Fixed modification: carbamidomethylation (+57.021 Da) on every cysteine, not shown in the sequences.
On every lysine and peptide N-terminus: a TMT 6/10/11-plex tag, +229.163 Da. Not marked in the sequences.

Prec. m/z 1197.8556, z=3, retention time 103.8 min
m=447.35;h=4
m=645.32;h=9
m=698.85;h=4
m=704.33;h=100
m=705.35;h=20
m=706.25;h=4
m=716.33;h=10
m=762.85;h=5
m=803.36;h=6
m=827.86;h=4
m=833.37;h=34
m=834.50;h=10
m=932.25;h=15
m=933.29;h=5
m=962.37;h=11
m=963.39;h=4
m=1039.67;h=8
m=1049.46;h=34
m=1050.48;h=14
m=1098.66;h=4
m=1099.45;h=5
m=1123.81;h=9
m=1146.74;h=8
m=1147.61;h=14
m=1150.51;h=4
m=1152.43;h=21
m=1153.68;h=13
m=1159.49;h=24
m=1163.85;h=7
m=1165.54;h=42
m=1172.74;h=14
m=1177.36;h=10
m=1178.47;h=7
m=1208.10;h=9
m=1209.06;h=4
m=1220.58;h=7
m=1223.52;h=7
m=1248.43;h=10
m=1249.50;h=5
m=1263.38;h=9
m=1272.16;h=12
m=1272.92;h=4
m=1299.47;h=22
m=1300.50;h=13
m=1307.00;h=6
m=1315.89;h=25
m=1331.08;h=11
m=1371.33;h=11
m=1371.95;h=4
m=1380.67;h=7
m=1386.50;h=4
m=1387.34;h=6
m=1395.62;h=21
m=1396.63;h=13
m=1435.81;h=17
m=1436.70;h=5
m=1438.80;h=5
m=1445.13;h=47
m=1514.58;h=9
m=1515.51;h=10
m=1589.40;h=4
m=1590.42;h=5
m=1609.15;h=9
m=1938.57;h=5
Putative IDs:
1) EGTQASEGYFSQS(ph)QEEEFAQSEEPCAK (confidence 90%)
2) EGTQASEGYFS(ph)QSQEEEFAQSEEPCAK (confidence 5%)
PTMs: phosphorylation on S13; Molecular formula: C143[13C]8H226N35[15N]2O60PS; Theoretical neutral mass: 3590.5438 Da; Precursor error: +0.3 ppm; Bonds covered: 18 of 26; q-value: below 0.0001; Source protein: Drebrin (Dbn1, Q9QXS6); Species: Mus musculus; Neutral mass: 3590.545 Da; Order taken from the database: E1-Q4, G8-Y9, S13-E15, P24-C25, A26-K27
Labelled peaks, taking the likeliest candidate: y(4) = 704.33, precursor-H3PO4+++ = 1165.54, y(7) = 1049.46, y(5) = 833.37, b(21)++ = 1315.89, y(8)-H2O = 1159.49, b(10) = 1299.47, y(10) = 1395.62, b(9) = 1152.43, y(4) isotope = 705.35, b(7) = 932.25, b(18)++ = 1172.74, y(7) isotope = 1050.48, b(10) isotope = 1300.50, y(10) isotope = 1396.63, b(20)++ = 1272.16, y(6) = 962.37, y(5) isotope = 834.50, y(8) = 1177.36, y(9) = 1248.43, b(5) = 716.33, b(12) isotope = 1515.51, b(18)-H3PO4++ = 1123.81, b(20)-H2O++ or b(20)-NH3++ = 1263.38, b(12) = 1514.58, b(19)++ = 1208.10, b(4) = 645.32, y(15)++ = 1039.67, y(17)++ = 1146.74, y(18)++ = 1220.58, y(8) isotope = 1178.47, b(6) = 803.36, y(9) isotope = 1249.50, y(11)++ = 762.85, y(22)++ = 1438.80, b(15) = 1938.57, b(7) isotope = 933.29, y(2) = 447.35, y(6) isotope = 963.39, b(11) = 1386.50

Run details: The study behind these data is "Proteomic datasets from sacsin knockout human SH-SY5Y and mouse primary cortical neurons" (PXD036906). Species sampled: Mus musculus. The protein sample was treated with trypsin for digestion. These are CID spectra. The fragment scans are low resolution (about ±0.5 m/z).